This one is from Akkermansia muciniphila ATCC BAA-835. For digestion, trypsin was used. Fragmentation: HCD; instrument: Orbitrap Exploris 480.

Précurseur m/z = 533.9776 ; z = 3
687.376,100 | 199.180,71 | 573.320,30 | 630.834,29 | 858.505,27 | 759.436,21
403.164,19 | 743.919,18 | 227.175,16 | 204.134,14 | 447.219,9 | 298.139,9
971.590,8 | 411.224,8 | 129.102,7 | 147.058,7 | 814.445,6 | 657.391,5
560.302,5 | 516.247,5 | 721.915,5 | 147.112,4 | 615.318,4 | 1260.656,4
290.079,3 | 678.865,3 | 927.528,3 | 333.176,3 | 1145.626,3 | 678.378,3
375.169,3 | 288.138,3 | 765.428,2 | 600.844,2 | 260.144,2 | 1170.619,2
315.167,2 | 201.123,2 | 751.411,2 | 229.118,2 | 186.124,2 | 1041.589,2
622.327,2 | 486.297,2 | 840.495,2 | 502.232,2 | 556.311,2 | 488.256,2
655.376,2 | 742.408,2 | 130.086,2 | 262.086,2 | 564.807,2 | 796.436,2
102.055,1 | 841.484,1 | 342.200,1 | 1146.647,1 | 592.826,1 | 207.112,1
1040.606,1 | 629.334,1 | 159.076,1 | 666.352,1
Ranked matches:
* LILDC(+71.04)IVKAINEGK [probable]
Elemental formula: C71H126N18O21S | Theoretical neutral mass: 1598.9066 Da | Matched intensity: 85% | Protein: Small ribosomal subunit protein uS2 (rpsB, B2UPX6) | Protein positions: 212-225 | Taxon: Akkermansia muciniphila | Precursor neutral mass: 1598.911 Da
Interpreted peaks:
687.376,100 = y12²⁺ | 199.180,71 = a2 | 573.320,30 = y10²⁺ | 630.834,29 = y11²⁺ | 858.505,27 = y8 | 759.436,21 = y7
403.164,19 = int(LDC(+71.04)) | 743.919,18 = y13²⁺ | 227.175,16 = b2 | 204.134,14 = y2 | 447.219,9 = y4 | 298.139,9 = n/a
971.590,8 = y9 | 411.224,8 = n/a | 129.102,7 = y1-H2O | 147.058,7 = n/a | 814.445,6 = n/a | 657.391,5 = n/a
560.302,5 = y5 | 516.247,5 = int(ILDC(+71.04)) | 721.915,5 = n/a | 147.112,4 = y1 | 615.318,4 = n/a | 1260.656,4 = y11
290.079,3 = int(DC(+71.04)) | 678.865,3 = y12-NH3²⁺ | 927.528,3 = n/a | 333.176,3 = y3 | 1145.626,3 = y10 | 678.378,3 = n/a
375.169,3 = n/a | 288.138,3 = int(C(+71.04)I) | 765.428,2 = n/a | 600.844,2 = n/a | 260.144,2 = int(C(+71.04)I-CO) | 1170.619,2 = n/a
315.167,2 = y3-H2O | 201.123,2 = int(LD-CO) | 751.411,2 = n/a | 229.118,2 = int(LD) | 186.124,2 = y2-H2O | 1041.589,2 = n/a
622.327,2 = y11-NH3²⁺ | 486.297,2 = y9²⁺ | 840.495,2 = y8-H2O | 502.232,2 = int(DC(+71.04)IV) | 556.311,2 = n/a | 488.256,2 = n/a
655.376,2 = n/a | 742.408,2 = b6 | 130.086,2 = y1-NH3 | 262.086,2 = int(DC(+71.04)-CO) | 564.807,2 = y10-NH3²⁺ | 796.436,2 = n/a
102.055,1 = imm(E) | 841.484,1 = b7 | 342.200,1 = int(ILD) | 1146.647,1 = n/a | 592.826,1 = n/a | 207.112,1 = n/a
1040.606,1 = b9 | 629.334,1 = b5 | 159.076,1 = n/a | 666.352,1 = n/a